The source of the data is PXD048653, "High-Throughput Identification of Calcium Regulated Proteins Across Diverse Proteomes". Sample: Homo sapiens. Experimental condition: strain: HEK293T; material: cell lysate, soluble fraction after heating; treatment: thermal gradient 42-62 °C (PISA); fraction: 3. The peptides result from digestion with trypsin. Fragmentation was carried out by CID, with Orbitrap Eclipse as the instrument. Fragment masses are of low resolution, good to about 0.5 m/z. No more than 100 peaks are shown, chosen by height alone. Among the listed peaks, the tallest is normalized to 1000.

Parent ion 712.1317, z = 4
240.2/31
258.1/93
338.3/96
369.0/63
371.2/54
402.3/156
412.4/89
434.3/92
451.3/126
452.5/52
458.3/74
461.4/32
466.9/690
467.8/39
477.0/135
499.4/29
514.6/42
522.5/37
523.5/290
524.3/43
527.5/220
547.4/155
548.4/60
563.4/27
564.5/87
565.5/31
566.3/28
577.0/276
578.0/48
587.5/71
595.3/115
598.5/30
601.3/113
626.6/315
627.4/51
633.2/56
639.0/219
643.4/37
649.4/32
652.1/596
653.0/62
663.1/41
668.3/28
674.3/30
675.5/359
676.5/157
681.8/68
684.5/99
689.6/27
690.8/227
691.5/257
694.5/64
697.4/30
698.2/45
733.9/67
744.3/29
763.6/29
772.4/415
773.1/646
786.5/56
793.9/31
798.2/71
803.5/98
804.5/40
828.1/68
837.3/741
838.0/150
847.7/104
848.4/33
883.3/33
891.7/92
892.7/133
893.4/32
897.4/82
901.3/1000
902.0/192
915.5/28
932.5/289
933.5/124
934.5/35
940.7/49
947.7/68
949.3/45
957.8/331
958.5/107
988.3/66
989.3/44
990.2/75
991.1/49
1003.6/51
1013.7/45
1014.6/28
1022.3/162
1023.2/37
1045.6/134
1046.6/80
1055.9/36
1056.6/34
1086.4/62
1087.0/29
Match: [+304.2071]-ELQQELQEYEVVTESEK[+304.2071]R (prob. 0.99)
Elemental formula: C111[13C]14H203N27[15N]4O43 | Precursor mass error: -0.9 ppm
Ions assigned:
y4^2: 412.4
y5^2: 477.0
y6^2: 527.5
y7^2: 577.0
y8^2: 626.6
y9^2: 690.8
y10^2: 772.4
y11^2: 837.3
y12^2: 901.3
y12^3: 601.3
y13^2: 957.8
y13^3: 639.0
y14^2: 1022.3
b1: 434.3
b2: 547.4
b3: 675.5
b4: 803.5
b5: 932.5
b5^2: 466.9
b6: 1045.6
b6^2: 523.5
b8^2: 652.1
b11^2: 847.7
b12^2: 897.4
b2 isotope: 548.4
b3 isotope: 676.5
b4 isotope: 804.5
b5 isotope: 933.5
b6 isotope: 1046.6